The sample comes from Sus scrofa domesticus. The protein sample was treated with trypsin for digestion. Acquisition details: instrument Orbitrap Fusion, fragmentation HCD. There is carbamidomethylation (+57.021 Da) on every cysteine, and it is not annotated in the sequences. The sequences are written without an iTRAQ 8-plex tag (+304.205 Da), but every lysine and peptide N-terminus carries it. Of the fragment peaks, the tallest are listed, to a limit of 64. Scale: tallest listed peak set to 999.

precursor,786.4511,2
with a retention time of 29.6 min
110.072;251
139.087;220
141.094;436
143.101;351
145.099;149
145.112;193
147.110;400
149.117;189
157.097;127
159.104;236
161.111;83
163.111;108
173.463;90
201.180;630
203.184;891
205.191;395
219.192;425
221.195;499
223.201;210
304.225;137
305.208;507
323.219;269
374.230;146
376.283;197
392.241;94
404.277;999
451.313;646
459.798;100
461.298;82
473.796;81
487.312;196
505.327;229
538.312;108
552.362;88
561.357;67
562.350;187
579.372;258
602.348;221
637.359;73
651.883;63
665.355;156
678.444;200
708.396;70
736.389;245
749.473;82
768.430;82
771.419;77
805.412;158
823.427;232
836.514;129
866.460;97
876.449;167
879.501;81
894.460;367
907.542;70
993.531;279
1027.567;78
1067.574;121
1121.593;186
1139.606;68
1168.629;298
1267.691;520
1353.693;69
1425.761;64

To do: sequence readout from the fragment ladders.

Converting the precursor at m/z 786.4511 (2+) to neutral mass gives 1570.888 Da.

y-ion ladder, read starting at the C-terminus, from H2O plus a proton (19.018):
y1 451.313: +432.295 = K(+304.21)
y2 579.372: +128.059 = Q
y3 678.444: +99.072 = V
y4 749.473: +71.029 = A
y5 836.514: +87.041 = S
y6 907.542: +71.028 = A
y7 1067.574: +160.032 = C(+57.02)
y8 1168.629: +101.055 = T
Subtracting the last y ion from MH+: 403.27 = V with the terminal +304.21

b ions: N-terminus first, starting mass one proton (1.007):
b1 404.277: +403.270 = V with the terminal +304.21
b2 505.327: +101.050 = T
b3 665.355: +160.028 = C(+57.02)
b4 736.389: +71.034 = A
b5 823.427: +87.038 = S
b6 894.460: +71.033 = A
b7 993.531: +99.071 = V
b8 1121.593: +128.062 = Q
Subtract the last b ion from the whole peptide (MH+, less water): 432.29 = K(+304.21)

matched_peptide = VTCASAVQK; calculated_mass = 1570.896 Da.

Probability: 99%
Peak identities:
mz,ion
305.208,intact tag
376.283,a(1)
404.277,b(1)
451.313,y(1)
487.312,b(2)-H2O
505.327,b(2)
562.350,y(2)-NH3
579.372,y(2)
637.359,a(3)
665.355,b(3)
678.444,y(3)
708.396,a(4)
736.389,b(4)
749.473,y(4)
805.412,b(5)-H2O
823.427,b(5)
836.514,y(5)
866.460,a(6)
876.449,b(6)-H2O
894.460,b(6)
907.542,y(6)
993.531,b(7)
1067.574,y(7)
1121.593,b(8)
1168.629,y(8)